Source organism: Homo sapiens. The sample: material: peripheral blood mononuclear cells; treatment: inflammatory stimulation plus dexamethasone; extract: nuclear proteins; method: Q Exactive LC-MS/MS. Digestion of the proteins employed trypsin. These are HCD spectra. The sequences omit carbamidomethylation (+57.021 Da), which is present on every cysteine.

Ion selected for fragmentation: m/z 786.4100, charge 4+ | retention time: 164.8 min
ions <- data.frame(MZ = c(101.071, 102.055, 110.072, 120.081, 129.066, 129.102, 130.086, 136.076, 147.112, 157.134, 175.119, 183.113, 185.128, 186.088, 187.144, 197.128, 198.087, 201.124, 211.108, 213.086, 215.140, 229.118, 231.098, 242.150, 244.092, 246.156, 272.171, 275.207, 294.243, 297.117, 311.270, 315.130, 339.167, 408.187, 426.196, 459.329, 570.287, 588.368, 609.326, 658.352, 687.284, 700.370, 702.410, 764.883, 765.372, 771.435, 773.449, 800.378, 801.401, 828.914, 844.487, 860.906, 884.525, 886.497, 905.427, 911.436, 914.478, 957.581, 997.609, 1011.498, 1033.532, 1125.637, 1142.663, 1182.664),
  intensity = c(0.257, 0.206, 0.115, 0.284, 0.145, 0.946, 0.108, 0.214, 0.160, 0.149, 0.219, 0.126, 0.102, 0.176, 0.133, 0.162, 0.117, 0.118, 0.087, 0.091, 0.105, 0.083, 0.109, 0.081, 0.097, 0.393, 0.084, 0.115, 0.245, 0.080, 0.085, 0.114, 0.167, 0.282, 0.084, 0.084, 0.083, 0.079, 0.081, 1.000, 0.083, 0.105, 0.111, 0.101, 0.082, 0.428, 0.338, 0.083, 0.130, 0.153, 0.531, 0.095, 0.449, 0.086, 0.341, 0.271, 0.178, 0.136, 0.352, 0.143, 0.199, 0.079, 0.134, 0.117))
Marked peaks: 147.112 [y1+ +K], 275.207 [y2+ +K], 459.329 [y4+ +AL], 588.368 [y5+ +E], 702.410 [y6+ +N], 773.449 [y7+ +A], 844.487 [y8+ +A], 957.581 [y9+ +I], 1142.663 [y11+ +GQ], 185.128 [b2+ +IA], 801.401 [b7+], 914.478 [b8+ +I], 700.370 [b12++], 764.883 [b13++ +E], 828.914 [b14++ +Q], 129.102 [y1-H2O+], 130.086 [y1-NH3+], 1125.637 [y11-NH3+], 157.134 [a2+], 297.117 [int(EGQ-H2O)], 315.130 [int(EGQ)], 101.071 [immonium Q], 102.055 [immonium E]
Rank 1: IAKETEEIKDLEEQLTEGQIAANEALKK as its M+1 isotope
How sure: 75%
Other candidates: IAKETEEIKDLEEQ[Deamidated]LTEGQIAANEALKK [10%]; IAKETEEIKDLEEQLTEGQ[Deamidated]IAANEALKK [5%]
Protein match: Centriolin (CNTRL, Q7Z7A1); Organism: Homo sapiens; Observed mass: 3141.611 Da (M+1 peak)